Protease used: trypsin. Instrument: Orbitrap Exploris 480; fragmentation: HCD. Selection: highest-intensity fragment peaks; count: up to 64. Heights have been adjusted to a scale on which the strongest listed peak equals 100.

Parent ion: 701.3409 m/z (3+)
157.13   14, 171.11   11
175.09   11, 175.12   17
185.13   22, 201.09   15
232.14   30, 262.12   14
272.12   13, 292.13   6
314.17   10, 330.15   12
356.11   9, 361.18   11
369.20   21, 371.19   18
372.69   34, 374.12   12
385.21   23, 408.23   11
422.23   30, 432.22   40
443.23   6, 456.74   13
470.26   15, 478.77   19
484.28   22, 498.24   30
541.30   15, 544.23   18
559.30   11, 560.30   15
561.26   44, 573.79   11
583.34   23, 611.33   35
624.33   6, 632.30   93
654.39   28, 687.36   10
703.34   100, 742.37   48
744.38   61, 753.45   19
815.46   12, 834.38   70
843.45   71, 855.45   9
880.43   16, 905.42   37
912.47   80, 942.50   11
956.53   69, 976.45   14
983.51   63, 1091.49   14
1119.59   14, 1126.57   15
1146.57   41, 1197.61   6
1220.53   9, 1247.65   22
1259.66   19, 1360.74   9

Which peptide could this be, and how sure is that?
1) IAEAVVAVEEDAAMAAEAEGR (prob. 0.99)

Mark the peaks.
703.34 -> y7, 632.30 -> y6, 834.38 -> y8, 561.26 -> y5, 432.22 -> y4, 905.42 -> y9, 232.14 -> y2, 654.39 -> b7, 583.34 -> b6, 385.21 -> b4, 185.13 -> b2, 484.28 -> b5, 753.45 -> b8, 175.12 -> y1, 201.09 -> int(AE), 1126.57 -> b11, 976.45 -> y10, 1091.49 -> y11, 157.13 -> a2, 272.12 -> int(AEA), 374.12 -> int(EED), 171.11 -> int(AV), 361.18 -> y3, 314.17 -> b3, 1220.53 -> y12, 356.11 -> int(EED-18), 1197.61 -> b12

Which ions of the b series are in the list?
b2, b3, b4, b5, b6, b7, b8, b11 and b12.

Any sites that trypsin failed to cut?
Count: 0.

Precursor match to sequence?
Using the theoretical m/z of 701.3405, one obtains an error of +0.5 ppm.